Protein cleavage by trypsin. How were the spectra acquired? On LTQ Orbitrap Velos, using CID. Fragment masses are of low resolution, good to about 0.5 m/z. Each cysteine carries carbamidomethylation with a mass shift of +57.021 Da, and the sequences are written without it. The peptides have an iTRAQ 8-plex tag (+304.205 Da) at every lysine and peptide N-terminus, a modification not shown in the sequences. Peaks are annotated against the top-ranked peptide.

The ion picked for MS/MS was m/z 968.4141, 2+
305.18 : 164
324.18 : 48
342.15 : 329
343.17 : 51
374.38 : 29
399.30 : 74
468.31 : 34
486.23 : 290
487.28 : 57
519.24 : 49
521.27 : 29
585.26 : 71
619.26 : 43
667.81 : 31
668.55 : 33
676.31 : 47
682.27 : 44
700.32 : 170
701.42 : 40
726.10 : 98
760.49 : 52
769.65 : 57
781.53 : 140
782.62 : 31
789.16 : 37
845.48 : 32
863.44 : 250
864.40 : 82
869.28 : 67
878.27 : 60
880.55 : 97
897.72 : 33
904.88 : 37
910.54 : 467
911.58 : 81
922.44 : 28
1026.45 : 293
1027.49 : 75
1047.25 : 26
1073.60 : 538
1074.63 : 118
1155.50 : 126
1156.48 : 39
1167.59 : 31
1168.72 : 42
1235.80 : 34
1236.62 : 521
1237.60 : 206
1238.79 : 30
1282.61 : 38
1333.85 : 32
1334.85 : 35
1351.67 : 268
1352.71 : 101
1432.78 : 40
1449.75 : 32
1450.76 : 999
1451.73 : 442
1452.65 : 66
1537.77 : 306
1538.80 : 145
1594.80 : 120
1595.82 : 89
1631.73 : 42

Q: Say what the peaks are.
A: 1450.76 b9; 1073.60 b6; 1236.62 b7; 910.54 b5; 1451.73 b9 iso1; 342.15 y2; 1537.77 b10; 1026.45 y8; 486.23 y4; 1351.67 b8; 863.44 y7; 1237.60 b7 iso1; 700.32 y6; 1538.80 b10 iso1; 781.53 b4; 1155.50 y9; 1594.80 b11; 1074.63 b6 iso1; 1352.71 b8 iso1; 1595.82 b11 iso1; 864.40 y7 iso1; 911.58 b5 iso1; 1027.49 y8 iso1; 399.30 y3; 585.26 y5; 487.28 y4 iso1; 324.18 y2-H2O; 682.27 y6-H2O; 701.42 y6 iso1; 1432.78 b9-H2O; 1156.48 y9 iso1; 468.31 y4-H2O; 845.48 y7-H2O; 782.62 b4 iso1; 521.27 b2

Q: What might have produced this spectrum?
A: SEM(+15.99)IEYYDVSGCY, probability 99%

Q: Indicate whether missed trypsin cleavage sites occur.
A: No missed sites.

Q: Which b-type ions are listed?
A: b2, b4, b5, b6, b7, b8, b9, b10 and b11.

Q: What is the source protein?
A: Bifunctional glutamate/proline--tRNA ligase (Eprs1, A0A8I6GJ92, Rattus norvegicus), residues 1042 to 1054; the same sequence is also encoded elsewhere (other genes: 1).